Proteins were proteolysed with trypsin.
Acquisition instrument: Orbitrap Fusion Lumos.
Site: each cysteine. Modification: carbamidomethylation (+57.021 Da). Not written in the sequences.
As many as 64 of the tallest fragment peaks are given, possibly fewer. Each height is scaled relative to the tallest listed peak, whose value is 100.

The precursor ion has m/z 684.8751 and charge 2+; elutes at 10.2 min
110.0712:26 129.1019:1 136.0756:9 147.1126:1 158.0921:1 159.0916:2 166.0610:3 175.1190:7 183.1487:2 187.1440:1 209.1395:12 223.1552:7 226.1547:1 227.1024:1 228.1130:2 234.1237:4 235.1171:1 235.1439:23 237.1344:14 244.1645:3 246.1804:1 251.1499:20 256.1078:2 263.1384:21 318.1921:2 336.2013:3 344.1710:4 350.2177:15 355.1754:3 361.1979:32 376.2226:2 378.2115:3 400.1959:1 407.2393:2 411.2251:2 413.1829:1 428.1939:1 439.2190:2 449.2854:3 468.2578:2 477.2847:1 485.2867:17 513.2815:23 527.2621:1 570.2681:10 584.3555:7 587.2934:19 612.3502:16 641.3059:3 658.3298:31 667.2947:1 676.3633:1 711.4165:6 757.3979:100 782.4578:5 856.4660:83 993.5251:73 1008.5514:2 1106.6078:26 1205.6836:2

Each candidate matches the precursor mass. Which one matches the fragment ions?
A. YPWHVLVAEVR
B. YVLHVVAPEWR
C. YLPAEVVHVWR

B
b and y ions matched to peaks: 2 for A, 16 for B and 4 for C.

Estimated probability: 99%
Peak annotations: Imm-H = 110.0712 | Imm-Y = 136.0756 | y(1)-NH3 = 158.0921 | Imm-W = 159.0916 | y(1) = 175.1190 | internal HV-CO = 209.1395 | internal LH-CO = 223.1552 | internal PE = 227.1024 | a(2) = 235.1439 | internal HV = 237.1344 | internal LH = 251.1499 | b(2) = 263.1384 | internal HVV = 336.2013 | y(2)-NH3 = 344.1710 | internal VLH = 350.2177 | y(2) = 361.1979 | b(3) = 376.2226 | internal HVVA = 407.2393 | internal PEW = 413.1829 | internal VLHV = 449.2854 | a(4) = 485.2867 | b(4) = 513.2815 | y(4)-NH3 = 570.2681 | a(5) = 584.3555 | y(4) = 587.2934 | b(5) = 612.3502 | y(5)-NH3 = 641.3059 | y(5) = 658.3298 | parent-NH3++ = 676.3633 | b(6) = 711.4165 | y(6) = 757.3979 | b(7) = 782.4578 | y(7) = 856.4660 | y(8) = 993.5251 | b(9) = 1008.5514 | y(9) = 1106.6078 | y(10) = 1205.6836